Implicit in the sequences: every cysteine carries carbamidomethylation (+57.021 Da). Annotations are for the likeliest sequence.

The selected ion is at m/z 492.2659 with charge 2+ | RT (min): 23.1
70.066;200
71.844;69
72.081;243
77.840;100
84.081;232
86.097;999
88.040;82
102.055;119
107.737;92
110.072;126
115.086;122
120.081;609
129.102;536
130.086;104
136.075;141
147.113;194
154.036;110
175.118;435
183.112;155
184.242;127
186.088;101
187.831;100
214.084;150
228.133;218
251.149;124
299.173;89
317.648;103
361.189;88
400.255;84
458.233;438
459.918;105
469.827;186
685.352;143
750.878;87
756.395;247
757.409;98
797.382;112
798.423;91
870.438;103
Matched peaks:
175.118  y1 +R
458.233  y4 +PAD
685.352  y6 +NL
756.395  y7 +A
870.438  y8 +N
228.133  b2 +LN
299.173  b3 +A
70.066  imm(P)
86.097  imm(L/I)
88.040  imm(D)
Best match: LNANLPADR, high, 99%
Modified residues: none
Chemical formula: C41H70N14O14
Precursor error: -2.4 ppm
Share of listed intensity explained: 40%
Backbone bonds with an ion: 5 of 8
Protein's organism: Aspergillus brasiliensis
Measured neutral mass: 982.517 Da

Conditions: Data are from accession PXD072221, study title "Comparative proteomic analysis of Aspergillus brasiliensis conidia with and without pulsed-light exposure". The biological material was derived from Aspergillus brasiliensis CBS 101740. Conditions of this sample: strain: CBS 101740; material: conidia; treatment: pulsed light; dose: 1.24 J/cm2. Digestion: trypsin. Acquired on Q Exactive HF.